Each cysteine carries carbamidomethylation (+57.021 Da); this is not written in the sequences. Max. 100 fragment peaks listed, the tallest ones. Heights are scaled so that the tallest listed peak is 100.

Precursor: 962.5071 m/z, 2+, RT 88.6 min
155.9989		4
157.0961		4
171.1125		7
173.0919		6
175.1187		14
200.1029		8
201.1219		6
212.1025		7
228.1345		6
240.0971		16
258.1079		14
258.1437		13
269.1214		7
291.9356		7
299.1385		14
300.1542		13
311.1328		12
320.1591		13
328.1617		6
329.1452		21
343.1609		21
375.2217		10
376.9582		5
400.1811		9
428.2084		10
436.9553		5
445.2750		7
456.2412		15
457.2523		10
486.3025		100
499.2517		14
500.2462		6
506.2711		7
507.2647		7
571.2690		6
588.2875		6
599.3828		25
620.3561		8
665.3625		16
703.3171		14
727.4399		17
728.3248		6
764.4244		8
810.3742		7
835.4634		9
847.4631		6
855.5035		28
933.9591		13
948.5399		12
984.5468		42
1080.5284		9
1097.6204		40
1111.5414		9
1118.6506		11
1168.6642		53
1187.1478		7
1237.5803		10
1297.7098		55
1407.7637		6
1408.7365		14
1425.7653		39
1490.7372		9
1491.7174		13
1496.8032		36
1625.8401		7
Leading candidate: VAEQAQEALEQQLPTLR [99%]
Modified residues: none; Elemental formula: C82H138N24O29; Calculated mass: 1923.0062 Da; Mass error: -3.4 ppm; Measured neutral mass: 1923.000 Da
Annotated peaks: 171.1125 b2; 175.1187 y1; 200.1029 internal-QA; 240.0971 internal-EQ-H2O; 258.1079 internal-EQ; 300.1542 b3; 311.1328 internal-AEQ-H2O; 328.1617 internal-QAQ; 329.1452 internal-AEQ; 400.1811 internal-AEQA; 428.2084 b4; 486.3025 y4; 499.2517 b5; 599.3828 y5; 727.4399 y6; 855.5035 y7; 984.5468 y8; 1097.6204 y9; 1168.6642 y10; 1297.7098 y11; 1407.7637 y12-H2O; 1408.7365 y12-NH3; 1425.7653 y12; 1496.8032 y13

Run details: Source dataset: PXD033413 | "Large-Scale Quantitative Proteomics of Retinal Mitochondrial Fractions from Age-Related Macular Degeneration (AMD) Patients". Sample: Homo sapiens. Conditions of this sample: material: retinal pigment epithelium, organelle-enriched fraction; clinical group: no AMD (Minnesota Grading System stage 1). Protein digestion was performed with trypsin. The instrument in this experiment was Orbitrap Fusion Lumos.